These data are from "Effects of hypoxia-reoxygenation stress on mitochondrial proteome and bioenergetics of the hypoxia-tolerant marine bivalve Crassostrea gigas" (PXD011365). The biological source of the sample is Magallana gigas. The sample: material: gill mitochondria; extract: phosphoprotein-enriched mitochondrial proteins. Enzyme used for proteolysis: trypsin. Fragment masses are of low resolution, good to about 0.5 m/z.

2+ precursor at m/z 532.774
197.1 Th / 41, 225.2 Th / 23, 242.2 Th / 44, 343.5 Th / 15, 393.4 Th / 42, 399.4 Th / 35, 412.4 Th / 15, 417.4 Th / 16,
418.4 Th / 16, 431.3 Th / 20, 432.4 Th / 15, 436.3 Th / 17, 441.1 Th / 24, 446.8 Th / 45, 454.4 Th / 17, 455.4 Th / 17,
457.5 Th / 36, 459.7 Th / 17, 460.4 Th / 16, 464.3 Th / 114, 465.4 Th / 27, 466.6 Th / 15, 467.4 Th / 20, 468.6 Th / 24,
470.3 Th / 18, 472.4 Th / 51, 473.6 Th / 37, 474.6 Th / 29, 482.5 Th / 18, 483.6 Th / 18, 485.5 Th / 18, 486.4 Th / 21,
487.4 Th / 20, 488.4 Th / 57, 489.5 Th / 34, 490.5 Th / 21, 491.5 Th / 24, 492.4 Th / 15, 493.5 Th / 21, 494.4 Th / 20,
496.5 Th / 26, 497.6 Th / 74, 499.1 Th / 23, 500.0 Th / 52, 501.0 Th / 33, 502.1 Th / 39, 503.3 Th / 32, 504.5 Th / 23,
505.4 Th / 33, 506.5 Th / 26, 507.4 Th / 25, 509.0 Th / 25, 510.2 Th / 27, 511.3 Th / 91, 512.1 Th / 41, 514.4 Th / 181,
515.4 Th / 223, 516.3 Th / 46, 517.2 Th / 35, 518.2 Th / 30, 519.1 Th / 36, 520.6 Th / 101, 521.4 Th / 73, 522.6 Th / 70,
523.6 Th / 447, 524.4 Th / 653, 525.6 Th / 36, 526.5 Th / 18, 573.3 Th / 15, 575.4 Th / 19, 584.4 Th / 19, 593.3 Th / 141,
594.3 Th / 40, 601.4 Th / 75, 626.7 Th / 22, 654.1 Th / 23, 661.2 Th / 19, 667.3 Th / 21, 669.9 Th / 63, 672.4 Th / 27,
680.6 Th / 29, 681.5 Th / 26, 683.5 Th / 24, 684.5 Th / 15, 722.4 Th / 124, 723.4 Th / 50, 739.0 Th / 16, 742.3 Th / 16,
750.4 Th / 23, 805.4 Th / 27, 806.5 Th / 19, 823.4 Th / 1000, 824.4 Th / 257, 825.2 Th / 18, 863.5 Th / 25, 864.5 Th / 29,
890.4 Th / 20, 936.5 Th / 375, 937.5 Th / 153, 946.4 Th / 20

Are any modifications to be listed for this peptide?
None to report.

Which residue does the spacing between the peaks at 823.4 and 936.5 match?
Peak-to-peak difference 113.1; matches leucine or isoleucine (L/I), residue mass 113.1.

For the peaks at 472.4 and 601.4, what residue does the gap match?
The distance between the peaks is 129.0, which fits the residue mass of glutamate (E), 129.0.

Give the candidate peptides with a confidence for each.
1) KITEEASMR | very strong

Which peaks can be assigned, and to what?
[(225.2, "b2-NH3"), (242.2, "b2"), (393.4, "y3"), (464.3, "y4"), (465.4, "y4+i"), (472.4, "b4"), (523.6, "precursor-H2O²⁺"), (593.3, "y5"), (594.3, "y5+i"), (601.4, "b5"), (672.4, "b6"), (722.4, "y6"), (723.4, "y6+i"), (805.4, "y7-H2O"), (823.4, "y7"), (824.4, "y7+i"), (890.4, "b8"), (936.5, "y8"), (937.5, "y8+i")]

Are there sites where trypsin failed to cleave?
Cleavage was missed after K1, for a total of 1.

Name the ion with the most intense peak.
m/z 823.4 is identified as y7, representing the last 7 residues (TEEASMR), charge 1+.

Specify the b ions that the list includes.
b2, b4, b5, b6 and b8.